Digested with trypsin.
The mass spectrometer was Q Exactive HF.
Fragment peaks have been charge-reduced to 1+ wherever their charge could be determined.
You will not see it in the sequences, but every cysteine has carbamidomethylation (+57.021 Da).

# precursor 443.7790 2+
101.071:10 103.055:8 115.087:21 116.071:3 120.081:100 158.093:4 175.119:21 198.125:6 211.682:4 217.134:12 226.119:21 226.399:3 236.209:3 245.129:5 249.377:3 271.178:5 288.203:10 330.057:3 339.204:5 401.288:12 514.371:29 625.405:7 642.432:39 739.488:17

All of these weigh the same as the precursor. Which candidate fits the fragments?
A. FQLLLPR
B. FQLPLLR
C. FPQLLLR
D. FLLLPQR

C: FPQLLLR.

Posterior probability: 99%
Peak assignments: Q immonium 101.071, F immonium 120.081, y1-NH3 158.093, y1 175.119, PQ-CO internal 198.125, a2 217.134, PQ internal 226.119, b2 245.129, y2-NH3 271.178, y2 288.203, PQL internal 339.204, y3 401.288, y4 514.371, y5-NH3 625.405, y5 642.432, y6 739.488